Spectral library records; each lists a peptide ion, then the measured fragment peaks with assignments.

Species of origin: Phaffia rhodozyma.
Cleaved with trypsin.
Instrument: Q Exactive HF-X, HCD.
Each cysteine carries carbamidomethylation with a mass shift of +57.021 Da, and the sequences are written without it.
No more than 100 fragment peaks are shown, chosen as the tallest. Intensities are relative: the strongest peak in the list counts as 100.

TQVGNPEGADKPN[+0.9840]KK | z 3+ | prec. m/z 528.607
110.072|6 119.077|4 119.082|54 119.086|4 129.066|4 [internal GA]
129.102|29 [y1-H2O] 130.086|9 [y1-NH3] 132.333|5 132.339|4 136.076|4
147.113|21 [y1] 155.081|5 157.097|4 [internal VG] 171.076|3 172.072|6 [internal GN]
175.119|16 178.050|4 183.113|5 186.087|3 195.076|30
198.123|4 199.107|11 [internal PE-CO] 200.139|3 202.118|8 [a2] 212.103|12 [b2-H2O]
213.087|5 [b2-NH3] 217.427|4 217.439|4 226.119|5 227.102|12 [internal PE]
229.155|7 230.113|100 [b2] 243.145|3 244.129|8 [internal DK] 257.197|5 [y2-H2O]
269.124|3 [internal GNP] 271.140|13 [internal VGN] 275.208|41 [y2] 284.124|4 [internal PEG] 286.151|10
297.192|3 300.166|5 329.180|9 [b3] 337.151|5 341.182|8 [internal DKP]
354.177|4 355.161|4 [internal PEGA] 381.141|3 382.172|5 390.234|7 [y3]
397.219|11 408.713|16 411.198|3 414.271|4 440.711|7
465.211|3 469.242|3 469.277|4 [y4-H2O] 469.732|4 470.188|13 [internal PEGAD]
478.739|5 483.219|4 [b5-NH3] 487.241|30 487.288|20 [y4] 489.254|5
500.248|7 [b5] 502.245|11 512.319|8 524.775|3 525.276|4
533.779|11 [y10-H2O^2] 542.785|68 [y10^2] 579.296|3 579.346|3 584.269|7
598.282|9 [internal PEGADK] 599.807|3 [y11^2] 600.309|5 615.383|10 [y5] 619.312|3 [y12-H2O^2]
619.807|7 [y12-NH3^2] 628.316|25 [y12^2] 668.840|4 [y13-H2O^2] 669.341|9 [y13-NH3^2] 677.851|32 [y13^2]
730.409|6 [y6] 733.370|3 [y14-NH3^2] 801.445|4 [y7] 810.361|16 816.423|9
840.458|3 [y8-H2O] 858.466|24 [y8] 905.258|3 938.455|5 969.500|3 [y9-H2O]
981.429|5 987.510|6 [y9] 1080.497|9 [b11-NH3] 1084.564|18 [y10] 1603.496|4
How sure: 99%

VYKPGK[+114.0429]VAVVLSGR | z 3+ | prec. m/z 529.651
110.071|14 120.081|15 129.066|21 129.102|100 136.076|58 [Y immonium]
141.066|6 141.102|7 143.118|12 147.113|11 155.082|6
156.077|14 158.092|7 [y1-NH3] 169.097|7 171.113|18 171.149|10
173.129|5 175.119|41 [y1] 178.338|5 178.372|5 185.165|67
186.087|26 199.108|13 199.144|6 199.180|10 200.006|5
201.123|10 207.112|10 213.098|7 213.160|33 215.114|6 [y2-NH3]
218.150|8 226.118|8 226.154|6 227.102|22 232.140|10 [y2]
235.144|67 [a2] 256.833|6 263.139|22 [b2] 270.181|13 [internal VAV] 283.176|6 [internal KPG]
292.165|14 294.889|6 302.145|9 [y3-NH3] 319.172|33 [y3] 340.197|9
342.167|6 342.239|6 371.227|5 397.219|14 [internal PGK[+114.0429]] 429.762|8
432.256|69 [y4] 468.256|10 468.293|7 471.754|9 472.218|8
479.779|5 496.287|19 [internal PGK[+114.0429]V] 512.264|10 515.756|11 525.313|5 [internal KPGK[+114.0429]]
531.324|92 [y5] 567.323|21 [internal PGK[+114.0429]VA] 577.170|5 591.786|6 598.858|55 [y11^2]
600.791|16 609.794|6 623.303|6 624.382|14 627.799|6
630.393|64 [y6] 636.310|18 638.393|6 642.417|8 645.312|17
662.906|42 [y12^2] 666.393|22 [internal PGK[+114.0429]VAV] 689.361|51 695.420|16 701.430|53 [y7]
712.395|6 732.396|15 744.437|14 [y13^2] 765.462|7 787.443|10 [b6]
794.486|8 800.498|18 [y8] 829.419|15 831.464|16 847.430|82
858.482|10 886.513|5 [b7] 957.548|10 [b8] 960.511|24 1099.654|7 [y10]
1177.775|6 1196.707|8 [y11] 1603.417|7 1604.343|7 1607.862|7
How sure: 99%

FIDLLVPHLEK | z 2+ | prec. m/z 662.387
110.072|4 [H immonium] 120.081|53 [F immonium] 129.102|4 [y1-H2O] 130.086|2 [y1-NH3] 136.076|3
147.113|5 [y1] 173.129|2 175.119|10 184.073|5 185.165|4 [internal LV-CO]
187.144|16 199.180|2 [internal LL-CO] 201.123|6 [internal ID-CO] 207.124|2 [internal PH-CO] 213.160|5 [internal LV]
215.139|20 227.175|4 [internal LL] 229.118|11 [internal ID] 233.165|93 [a2] 235.119|20 [internal PH]
251.150|4 [internal HL] 258.145|2 [y2-H2O] 261.160|23 [b2] 268.166|3 276.155|3 [y2]
296.161|4 300.155|2 326.244|2 [internal LLV] 328.223|9 334.188|2 [internal VPH]
342.202|18 [internal IDL] 348.203|7 [internal PHL] 365.182|2 376.186|55 [b3] 380.192|2 [internal HLE]
389.239|11 [y3] 408.188|4 411.187|10 427.291|4 441.271|4 [internal DLLV]
444.249|2 447.271|3 [internal LVPH] 448.262|2 455.288|2 [internal IDLL] 461.276|7 [a4]
477.246|11 [internal PHLE] 482.224|6 489.271|13 [b4] 495.256|4 497.797|2
498.299|3 513.350|10 526.298|11 [y4] 531.288|2 532.288|2
554.341|2 554.840|5 557.334|2 560.354|3 574.362|3 [a5]
576.313|2 582.845|2 588.340|3 602.355|4 [b5] 605.341|7 [y5-H2O]
622.860|4 623.351|100 [y5] 631.372|30 668.347|5 669.350|10
675.382|3 686.420|2 686.888|3 687.389|3 689.401|2
695.894|8 704.410|2 [y6-H2O] 722.419|27 [y6] 749.393|4 752.436|7
781.431|3 782.433|7 783.437|7 787.954|4 788.461|6
835.503|20 [y7] 845.468|4 894.518|2 895.518|8 896.520|10
917.508|3 948.588|11 [y8] 993.585|2 994.588|8 995.590|12
1045.602|2 [y9-H2O] 1063.615|44 [y9] 1107.672|2 1108.674|8 1176.705|2 [y10]
How sure: 99%

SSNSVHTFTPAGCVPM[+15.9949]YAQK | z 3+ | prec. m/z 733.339
110.072|4 [H immonium] 120.081|17 [F immonium] 129.066|4 129.102|5 [y1-H2O] 133.043|12 [C(cam) immonium]
136.076|6 [Y immonium] 141.102|8 147.076|4 [a2] 147.113|7 [y1] 169.097|10
175.072|5 [b2] 175.119|17 214.155|5 218.060|8 226.119|15 [internal PAG]
232.111|8 242.150|4 243.145|10 245.095|8 246.156|18
249.123|18 258.108|4 258.145|4 [y2-NH3] 275.171|4 [y2] 277.118|20
295.140|14 345.184|5 [y6-CH4SO^2] 346.209|7 [y3] 358.154|5 377.184|23 [y6^2]
378.199|5 382.172|5 386.148|5 [internal PAGC] 394.207|4 400.182|12
405.177|25 408.158|6 [internal PM[+15.9949]Y] 418.193|5 463.774|4 472.216|4 [b9-H2O^2]
479.196|7 [internal PM[+15.9949]YA] 485.218|5 [internal PAGCV] 485.271|4 490.281|10 495.255|11
503.283|5 506.298|9 509.271|12 [y4] 513.267|23 520.743|6 [b10-H2O^2]
529.748|4 [b10^2] 529.795|4 531.277|5 543.255|4 565.266|5 [b11^2]
566.293|8 584.308|15 584.772|4 [b12-H2O^2] 585.822|5 586.324|24
591.328|20 595.329|6 602.312|5 607.253|6 [internal PM[+15.9949]YAQ] 612.272|8 [b6]
619.287|10 [y11^2] 628.288|5 656.306|4 [y5] 669.317|7 676.365|24
689.361|46 [y6-CH4SO] 713.318|8 [b7] 715.380|8 715.871|4 724.377|6
724.875|13 753.359|100 [y6] 833.465|8 834.469|11 842.376|5 [b8-H2O]
852.429|11 [y7] 860.390|7 [b8] 917.410|5 926.539|10 943.427|18 [b9-H2O]
947.510|18 948.512|35 961.436|35 [b9] 1005.477|6 [y9-CH4SO] 1012.465|5 [y8]
1060.592|13 1061.596|26 1069.478|10 [y9] 1140.512|4 [y10] 1172.624|4
1186.547|8 [b12] 1189.654|13 1255.575|10 1346.575|6 [b13] 1604.029|4
How sure: 99%